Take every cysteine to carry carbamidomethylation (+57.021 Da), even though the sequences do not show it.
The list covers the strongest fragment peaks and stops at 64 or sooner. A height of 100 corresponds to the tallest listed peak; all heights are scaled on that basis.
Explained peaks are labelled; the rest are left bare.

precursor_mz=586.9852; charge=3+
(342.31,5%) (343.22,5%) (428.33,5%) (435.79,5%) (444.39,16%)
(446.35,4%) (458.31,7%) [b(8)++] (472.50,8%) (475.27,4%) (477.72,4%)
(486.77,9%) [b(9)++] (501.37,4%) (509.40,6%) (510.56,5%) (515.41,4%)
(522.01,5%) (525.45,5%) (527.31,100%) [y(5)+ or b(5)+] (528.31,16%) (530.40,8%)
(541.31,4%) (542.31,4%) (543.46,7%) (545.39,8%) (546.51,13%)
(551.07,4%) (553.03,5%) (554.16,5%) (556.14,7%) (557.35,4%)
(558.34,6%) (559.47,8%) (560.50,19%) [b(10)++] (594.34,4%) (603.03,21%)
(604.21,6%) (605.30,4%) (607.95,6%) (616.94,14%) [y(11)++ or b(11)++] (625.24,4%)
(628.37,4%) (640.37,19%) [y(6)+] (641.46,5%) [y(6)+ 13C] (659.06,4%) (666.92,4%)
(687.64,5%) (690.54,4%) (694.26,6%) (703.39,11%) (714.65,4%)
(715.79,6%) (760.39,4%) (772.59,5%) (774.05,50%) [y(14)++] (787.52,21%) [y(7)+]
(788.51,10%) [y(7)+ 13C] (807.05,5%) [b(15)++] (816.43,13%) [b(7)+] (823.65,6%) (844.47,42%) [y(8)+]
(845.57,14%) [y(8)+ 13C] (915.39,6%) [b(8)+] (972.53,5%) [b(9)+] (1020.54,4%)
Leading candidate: LVKEGCEVGFIPSPVK
Match confidence: 0.99
Chemical formula: C80H131N19O23S
Precursor mass error: -2.7 ppm
Neutral mass: 1757.934 Da
Stretches of unproven order: L1-V2, K3-E7, I11-V15

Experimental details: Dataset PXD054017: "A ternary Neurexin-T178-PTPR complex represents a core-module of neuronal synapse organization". Species in the dataset: Mus musculus and Rattus norvegicus. Experimental condition: material: brain membrane fraction; treatment: affinity purification with anti-CAC1A; method: Orbitrap Elite, CID top10. Proteins were subjected to digestion with trypsin. MS2 fragmentation method: CID. Fragments were measured at unit resolution, so match them within 0.5 m/z.